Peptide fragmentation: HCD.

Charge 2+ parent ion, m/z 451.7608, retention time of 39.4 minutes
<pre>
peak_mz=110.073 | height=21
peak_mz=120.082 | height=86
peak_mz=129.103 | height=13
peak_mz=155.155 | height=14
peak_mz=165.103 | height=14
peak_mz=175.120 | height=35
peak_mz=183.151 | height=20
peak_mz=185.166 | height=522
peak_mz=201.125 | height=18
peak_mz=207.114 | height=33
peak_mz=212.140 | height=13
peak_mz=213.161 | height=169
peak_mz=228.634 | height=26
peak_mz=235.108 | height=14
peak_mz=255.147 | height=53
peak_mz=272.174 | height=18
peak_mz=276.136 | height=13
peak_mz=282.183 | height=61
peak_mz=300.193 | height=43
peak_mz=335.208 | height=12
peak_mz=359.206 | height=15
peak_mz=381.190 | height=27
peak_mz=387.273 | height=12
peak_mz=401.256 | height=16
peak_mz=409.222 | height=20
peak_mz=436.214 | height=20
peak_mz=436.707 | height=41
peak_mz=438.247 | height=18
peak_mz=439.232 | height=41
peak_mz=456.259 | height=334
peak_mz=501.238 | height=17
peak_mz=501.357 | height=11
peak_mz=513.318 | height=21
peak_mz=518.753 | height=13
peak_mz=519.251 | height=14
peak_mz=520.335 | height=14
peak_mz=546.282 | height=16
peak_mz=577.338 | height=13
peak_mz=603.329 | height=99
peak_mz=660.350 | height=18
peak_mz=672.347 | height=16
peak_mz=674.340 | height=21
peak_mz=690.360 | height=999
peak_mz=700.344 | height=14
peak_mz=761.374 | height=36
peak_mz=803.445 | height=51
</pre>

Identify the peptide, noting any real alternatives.
VISFPSPR
Posterior probability: 99%
Runners-up: none

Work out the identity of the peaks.
- 690.360: y6
- 185.166: a2
- 456.259: y4
- 213.161: b2
- 603.329: y5
- 120.082: immonium F
- 282.183: b3-H2O
- 255.147: y2-NH3
- 803.445: y7
- 300.193: b3
- 439.232: y4-NH3
- 175.120: y1
- 207.114: internal-SF-CO
- 228.634: y4^2
- 272.174: y2
- 438.247: y4-H2O
- 201.125: internal-IS
- 672.347: y6-H2O
- 359.206: y3
- 235.108: internal-SF

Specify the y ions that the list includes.
y1, y2, y3, y4, y5, y6 and y7.

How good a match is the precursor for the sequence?
m/z calculated: 451.7584. Resulting error: +5.4 ppm.

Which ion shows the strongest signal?
Ion: y6. m/z: 690.360. Corresponds to the last 6 residues (SFPSPR), charge 1+.

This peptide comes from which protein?
Sialidase-2 (NEU2, Q9Y3R4), residues 276 to 283.